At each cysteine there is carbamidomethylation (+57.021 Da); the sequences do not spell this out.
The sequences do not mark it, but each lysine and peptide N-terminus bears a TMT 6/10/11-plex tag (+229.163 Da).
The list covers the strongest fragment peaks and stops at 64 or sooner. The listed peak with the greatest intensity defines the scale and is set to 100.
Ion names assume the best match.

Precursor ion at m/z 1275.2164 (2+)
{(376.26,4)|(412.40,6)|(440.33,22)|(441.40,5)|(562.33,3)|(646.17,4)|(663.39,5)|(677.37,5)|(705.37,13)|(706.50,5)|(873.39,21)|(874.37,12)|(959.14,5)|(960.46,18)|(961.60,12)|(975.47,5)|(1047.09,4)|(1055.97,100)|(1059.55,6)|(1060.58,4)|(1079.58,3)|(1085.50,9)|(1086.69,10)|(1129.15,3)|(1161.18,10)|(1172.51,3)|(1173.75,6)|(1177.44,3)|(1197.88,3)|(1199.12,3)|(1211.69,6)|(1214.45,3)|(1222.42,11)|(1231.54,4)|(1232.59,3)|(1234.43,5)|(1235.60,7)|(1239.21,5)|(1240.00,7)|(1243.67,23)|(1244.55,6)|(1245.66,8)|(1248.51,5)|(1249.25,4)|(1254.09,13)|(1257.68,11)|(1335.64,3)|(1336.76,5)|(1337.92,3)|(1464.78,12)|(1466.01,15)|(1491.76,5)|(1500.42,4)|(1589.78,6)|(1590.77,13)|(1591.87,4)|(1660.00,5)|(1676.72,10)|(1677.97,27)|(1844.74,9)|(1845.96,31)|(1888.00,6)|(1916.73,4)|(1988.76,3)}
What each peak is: 376.26 y1 | 562.33 y3 | 663.39 y4 | 960.46 y7 | 1059.55 y8 | 1172.51 y9 | 1335.64 y10 | 1464.78 y11 | 1844.74 y15 | 1055.97 y18²⁺ | 440.33 b2 | 705.37 b5 | 1085.50 b9 | 1214.45 b10 | 1589.78 b13 | 646.17 y4-NH3 | 677.37 a5 | 873.39 y6 or b7 | 1676.72 y13 or b14 | 441.40 b2 iso1 | 706.50 b5 iso1 | 961.60 y7 iso1 | 1060.58 y8 iso1
Best match: PLPPAPAPDEYLVSPITGEK
Confidence: 0.99
Monoisotopic mass: 2548.4194 Da; Precursor error: -0.5 ppm; Share of listed intensity explained: 47%; Bonds covered: 10 of 19; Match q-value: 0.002; Taxon: Mus musculus; Measured neutral mass: 2548.418 Da; Residues the ladder does not order: P1-L2, P3-A5, P6-D9, S14-I16, G18-E19

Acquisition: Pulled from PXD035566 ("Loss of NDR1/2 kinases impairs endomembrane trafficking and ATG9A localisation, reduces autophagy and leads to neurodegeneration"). The specimen is from Mus musculus. Sample conditions: strain: C57BL/6J background; material: hippocampus; time: postnatal day 20; extract: total proteome (phospho-enrichment flow-through), high-pH reversed-phase fraction; tmt mix: 5 control and 5 Ndr1/2 double knockout hippocampi; fraction: high-pH fraction 4. Proteins were digested with trypsin. The fragmentation method was CID, and the measurements were made on Orbitrap Eclipse. Expect fragment mass errors of up to 0.5 m/z.